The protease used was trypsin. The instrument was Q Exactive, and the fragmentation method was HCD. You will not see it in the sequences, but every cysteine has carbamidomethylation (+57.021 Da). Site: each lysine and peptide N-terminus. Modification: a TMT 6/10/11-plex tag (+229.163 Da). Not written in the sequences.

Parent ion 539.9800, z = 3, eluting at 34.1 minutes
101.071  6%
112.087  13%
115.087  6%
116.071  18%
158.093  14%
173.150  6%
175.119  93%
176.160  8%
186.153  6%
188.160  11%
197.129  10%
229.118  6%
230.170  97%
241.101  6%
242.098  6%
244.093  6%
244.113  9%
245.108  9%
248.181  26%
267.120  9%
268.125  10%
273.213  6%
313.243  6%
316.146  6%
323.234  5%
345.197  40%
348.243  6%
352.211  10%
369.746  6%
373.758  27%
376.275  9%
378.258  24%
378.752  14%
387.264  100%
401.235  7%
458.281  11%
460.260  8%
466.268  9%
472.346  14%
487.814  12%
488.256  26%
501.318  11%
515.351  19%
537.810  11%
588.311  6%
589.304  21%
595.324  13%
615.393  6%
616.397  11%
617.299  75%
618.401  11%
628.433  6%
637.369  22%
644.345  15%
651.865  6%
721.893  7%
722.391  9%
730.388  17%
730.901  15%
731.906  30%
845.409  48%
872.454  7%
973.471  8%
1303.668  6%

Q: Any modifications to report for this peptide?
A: Yep: methylation on E2.

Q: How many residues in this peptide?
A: The peptide is 9 residues long.

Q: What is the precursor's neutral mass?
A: (m/z − 1.00728) × 3 = 1616.918 Da.

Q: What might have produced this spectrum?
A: DE[+14.0157]EIDQLKR
Confidence: 90%

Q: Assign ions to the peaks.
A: imm. Q 101.071; imm. R-NH3 112.087; y1-NH3+ 158.093; y1+ 175.119; internal ID 229.118; intact tag 230.170; internal DQ 244.093; y3++ 323.234; b1+ 345.197; y4-NH3++ 378.752; y4++ 387.264; a2+ 460.260; b2+ 488.256; y6++ 501.318; y2-NH3+ 515.351; a3+ 589.304; b3+ 617.299; y3-NH3+ 628.433; y8++ 637.369; b4+ 730.388; b5+ 845.409; b6+ 973.471

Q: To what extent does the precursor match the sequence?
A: The m/z should be 539.9786 in theory, so the error is +2.6 ppm.